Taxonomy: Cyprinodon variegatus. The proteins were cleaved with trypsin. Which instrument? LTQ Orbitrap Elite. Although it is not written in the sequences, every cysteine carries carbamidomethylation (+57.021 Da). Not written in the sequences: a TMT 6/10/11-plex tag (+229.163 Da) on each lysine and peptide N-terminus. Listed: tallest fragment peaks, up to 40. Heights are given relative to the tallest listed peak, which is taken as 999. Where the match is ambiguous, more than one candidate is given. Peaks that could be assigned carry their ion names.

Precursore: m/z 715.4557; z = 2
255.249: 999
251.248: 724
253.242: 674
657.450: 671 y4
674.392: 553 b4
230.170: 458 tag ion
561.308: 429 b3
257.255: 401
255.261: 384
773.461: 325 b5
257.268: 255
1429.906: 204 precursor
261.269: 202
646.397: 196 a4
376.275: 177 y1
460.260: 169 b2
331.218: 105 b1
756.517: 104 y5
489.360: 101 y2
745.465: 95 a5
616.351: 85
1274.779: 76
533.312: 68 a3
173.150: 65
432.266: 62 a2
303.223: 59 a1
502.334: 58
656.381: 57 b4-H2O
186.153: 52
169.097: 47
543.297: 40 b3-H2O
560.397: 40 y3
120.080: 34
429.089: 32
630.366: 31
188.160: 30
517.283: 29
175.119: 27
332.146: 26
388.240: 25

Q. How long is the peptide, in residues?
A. The peptide is 9 residues long.

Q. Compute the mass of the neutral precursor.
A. A neutral mass of 1428.897 Da follows from (m/z − 1.00728) × 2.

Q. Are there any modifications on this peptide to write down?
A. No reportable modification.

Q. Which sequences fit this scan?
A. TETLVPALK 0.99

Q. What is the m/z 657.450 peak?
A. The peak at m/z 657.450 comes from y4, that is, the last 4 residues (PALK), charge 1+.

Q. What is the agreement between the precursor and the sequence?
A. Expected m/z 715.4552; deviation +0.8 ppm.

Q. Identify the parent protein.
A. UDP-glucuronosyltransferase (A0A3Q2DCU6), residues 419 to 427 (not unique: other genes encoding it, 2).